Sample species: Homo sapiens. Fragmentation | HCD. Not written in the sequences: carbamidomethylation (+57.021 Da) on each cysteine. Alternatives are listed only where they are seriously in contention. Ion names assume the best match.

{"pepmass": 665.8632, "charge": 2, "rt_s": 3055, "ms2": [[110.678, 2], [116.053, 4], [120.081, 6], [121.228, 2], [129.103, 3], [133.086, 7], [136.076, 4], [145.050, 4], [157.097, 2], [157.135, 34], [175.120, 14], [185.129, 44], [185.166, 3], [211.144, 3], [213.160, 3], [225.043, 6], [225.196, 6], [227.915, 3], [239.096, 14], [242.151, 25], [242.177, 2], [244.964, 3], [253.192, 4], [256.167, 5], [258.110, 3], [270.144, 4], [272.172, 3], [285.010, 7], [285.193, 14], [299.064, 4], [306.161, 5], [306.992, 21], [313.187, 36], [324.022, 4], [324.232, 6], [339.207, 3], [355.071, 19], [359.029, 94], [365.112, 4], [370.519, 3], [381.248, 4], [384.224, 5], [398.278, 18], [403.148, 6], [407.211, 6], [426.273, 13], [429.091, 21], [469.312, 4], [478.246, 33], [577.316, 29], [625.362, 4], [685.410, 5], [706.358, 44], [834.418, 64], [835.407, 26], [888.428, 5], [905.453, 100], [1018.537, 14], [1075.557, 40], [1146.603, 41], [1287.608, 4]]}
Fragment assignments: 175.120 y1; 306.161 y2; 407.211 y3; 478.246 y4; 577.316 y5; 706.358 y6; 834.418 y7; 905.453 y8; 1018.537 y9; 1075.557 y10; 1146.603 y11; 185.129 b2; 256.167 b3; 313.187 b4; 426.273 b5; 625.362 b7; 888.428 y8-NH3; 157.135 a2; 285.193 a4; 398.278 a5; 242.151 int(LAG); 258.110 int(QE)
Best candidate: ALAGLAQEVATMR
Confidence in the match: high, 99%
Mass error: +3.3 ppm; Intensity explained: 65%; Cleavages seen: 11 of 12; Source protein: Protein KRBA1 (KRBA1, A5PL33); Protein positions: 820-832; Species: Homo sapiens; Measured neutral mass: 1329.712 Da; Order taken from the database: A1-L2